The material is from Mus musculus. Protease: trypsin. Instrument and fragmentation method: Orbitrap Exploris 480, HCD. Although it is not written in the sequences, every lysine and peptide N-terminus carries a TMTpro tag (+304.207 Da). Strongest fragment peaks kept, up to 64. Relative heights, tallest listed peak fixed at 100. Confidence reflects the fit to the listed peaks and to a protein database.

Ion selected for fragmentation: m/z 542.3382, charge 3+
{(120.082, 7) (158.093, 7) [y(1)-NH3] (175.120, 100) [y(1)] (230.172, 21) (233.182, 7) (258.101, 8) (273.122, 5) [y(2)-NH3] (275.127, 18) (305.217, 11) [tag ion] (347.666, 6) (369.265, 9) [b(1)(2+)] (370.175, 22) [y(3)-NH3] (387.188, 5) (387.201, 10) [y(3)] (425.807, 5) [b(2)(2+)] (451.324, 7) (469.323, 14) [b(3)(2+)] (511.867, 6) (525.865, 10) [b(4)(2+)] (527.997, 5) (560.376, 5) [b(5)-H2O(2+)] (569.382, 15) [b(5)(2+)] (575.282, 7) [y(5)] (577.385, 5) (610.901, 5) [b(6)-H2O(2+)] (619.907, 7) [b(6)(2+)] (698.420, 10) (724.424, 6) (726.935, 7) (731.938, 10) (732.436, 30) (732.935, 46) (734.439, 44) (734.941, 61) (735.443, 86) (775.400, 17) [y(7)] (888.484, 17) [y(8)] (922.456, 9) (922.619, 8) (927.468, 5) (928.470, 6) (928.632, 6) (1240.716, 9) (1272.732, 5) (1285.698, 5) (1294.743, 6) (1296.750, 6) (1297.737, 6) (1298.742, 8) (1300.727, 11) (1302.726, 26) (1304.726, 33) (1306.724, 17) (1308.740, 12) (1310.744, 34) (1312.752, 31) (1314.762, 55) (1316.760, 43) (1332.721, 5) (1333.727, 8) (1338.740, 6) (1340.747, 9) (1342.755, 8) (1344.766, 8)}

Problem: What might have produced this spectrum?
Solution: {"KLSISTPDR": 0.99}

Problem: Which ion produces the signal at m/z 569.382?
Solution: The ion observed at m/z 569.382 is b(5)(2+). It represents the first 5 residues (KLSIS), charge 2+.

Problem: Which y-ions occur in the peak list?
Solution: y1, y3, y5, y7 and y8.